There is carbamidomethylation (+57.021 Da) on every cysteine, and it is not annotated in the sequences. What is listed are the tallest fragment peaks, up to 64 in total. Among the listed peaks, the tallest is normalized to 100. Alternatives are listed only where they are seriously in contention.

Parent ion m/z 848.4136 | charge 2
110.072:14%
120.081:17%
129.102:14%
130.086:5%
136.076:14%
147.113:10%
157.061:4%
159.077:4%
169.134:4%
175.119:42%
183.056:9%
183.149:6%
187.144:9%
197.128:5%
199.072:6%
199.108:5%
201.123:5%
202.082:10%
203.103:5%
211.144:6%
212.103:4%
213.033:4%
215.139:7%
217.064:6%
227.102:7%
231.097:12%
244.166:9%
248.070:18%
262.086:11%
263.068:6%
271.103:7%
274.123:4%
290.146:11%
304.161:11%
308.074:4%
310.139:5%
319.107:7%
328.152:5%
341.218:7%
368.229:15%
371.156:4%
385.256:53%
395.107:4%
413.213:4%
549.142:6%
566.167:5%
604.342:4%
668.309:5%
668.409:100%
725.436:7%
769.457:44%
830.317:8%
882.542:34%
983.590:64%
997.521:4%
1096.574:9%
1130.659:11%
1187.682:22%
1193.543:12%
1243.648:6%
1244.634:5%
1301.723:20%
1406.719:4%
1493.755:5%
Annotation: 175.119 -> y1+; 385.256 -> y3+; 668.409 -> y6+; 769.457 -> y7+; 882.542 -> y8+; 983.590 -> y9+; 1130.659 -> y10+; 1187.682 -> y11+; 1301.723 -> y12+; 248.070 -> b2+; 395.107 -> b3+; 566.167 -> b5+; 368.229 -> y3-NH3+; 549.142 -> b5-NH3+; 169.134 -> VP-CO internal; 183.149 -> PI-CO internal; 187.144 -> TL-CO internal; 197.128 -> VP internal; 199.108 -> TP internal; 211.144 -> PI internal; 215.139 -> TL internal; 262.086 -> M[Oxidation]N internal; 308.074 -> CM[Oxidation] internal; 319.107 -> M[Oxidation]NG internal; 120.081 -> imm. F
Interpretation: SCM[Oxidation]NGFTLTPSVPIR (confident, 99%)
Modifications: oxidation on M3; Formula: C72H118N20O23S2; Calculated mass: 1694.8120 Da; Intensity explained: 65%; Backbone bonds with an ion: 10 of 14; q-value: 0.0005

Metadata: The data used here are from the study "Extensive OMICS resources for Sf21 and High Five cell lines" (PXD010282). The study's record names Spodoptera frugiperda and Trichoplusia ni. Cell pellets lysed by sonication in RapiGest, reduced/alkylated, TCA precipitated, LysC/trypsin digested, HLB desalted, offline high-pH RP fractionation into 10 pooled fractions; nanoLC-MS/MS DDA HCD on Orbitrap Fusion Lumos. Sample details: strain: Sf21; material: cells; extract: tryptic peptides, high pH reversed-phase prefractionated; method: MaxQuant Andromeda peak list, HCD FTMS. Protein cleavage by trypsin. Note that fragments of known charge are reported as if singly charged.